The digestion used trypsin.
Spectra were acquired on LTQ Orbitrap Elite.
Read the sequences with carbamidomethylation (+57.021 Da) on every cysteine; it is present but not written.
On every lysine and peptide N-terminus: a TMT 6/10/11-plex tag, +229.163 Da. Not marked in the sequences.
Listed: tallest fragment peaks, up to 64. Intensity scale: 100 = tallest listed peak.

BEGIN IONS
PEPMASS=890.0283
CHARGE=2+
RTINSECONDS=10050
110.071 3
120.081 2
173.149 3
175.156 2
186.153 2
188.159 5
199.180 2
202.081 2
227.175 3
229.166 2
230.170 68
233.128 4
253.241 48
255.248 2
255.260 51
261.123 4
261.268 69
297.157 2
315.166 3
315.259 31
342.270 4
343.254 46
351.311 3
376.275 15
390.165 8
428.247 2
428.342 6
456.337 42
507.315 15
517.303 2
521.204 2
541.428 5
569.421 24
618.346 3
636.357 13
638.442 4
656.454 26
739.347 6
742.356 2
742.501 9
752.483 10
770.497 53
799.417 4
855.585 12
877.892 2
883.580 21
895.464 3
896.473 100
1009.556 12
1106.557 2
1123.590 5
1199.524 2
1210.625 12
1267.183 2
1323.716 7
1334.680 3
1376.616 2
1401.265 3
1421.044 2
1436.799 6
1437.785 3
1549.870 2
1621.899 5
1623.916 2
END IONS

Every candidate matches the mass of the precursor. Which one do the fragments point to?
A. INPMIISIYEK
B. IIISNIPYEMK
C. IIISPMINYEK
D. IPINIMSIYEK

IIISNIPYEMK, candidate B. Matched b and y ions stand at 3 for A, 16 for B, 9 for C and 3 for D.

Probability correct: 0.99
Peak assignments: 199.180 is int. II-CO, 202.081 is int. SN, 227.175 is int. II, 230.170 is cleaved tag, 233.128 is int. PY-CO, 261.123 is int. PY, 297.157 is int. ISN-H2O, 315.166 is int. ISN, 315.259 is a1, 343.254 is b1, 376.275 is y1, 390.165 is int. PYE, 428.247 is int. IISN, 428.342 is a2, 456.337 is b2, 507.315 is y2, 521.204 is int. PYEM, 541.428 is a3, 569.421 is b3, 618.346 is y3-H2O, 636.357 is y3, 638.442 is b4-H2O, 656.454 is b4, 742.501 is a5, 752.483 is b5-H2O, 770.497 is b5, 799.417 is y4, 855.585 is a6, 883.580 is b6, 896.473 is y5, 1009.556 is y6, 1123.590 is y7, 1210.625 is y8, 1323.716 is y9, 1436.799 is y10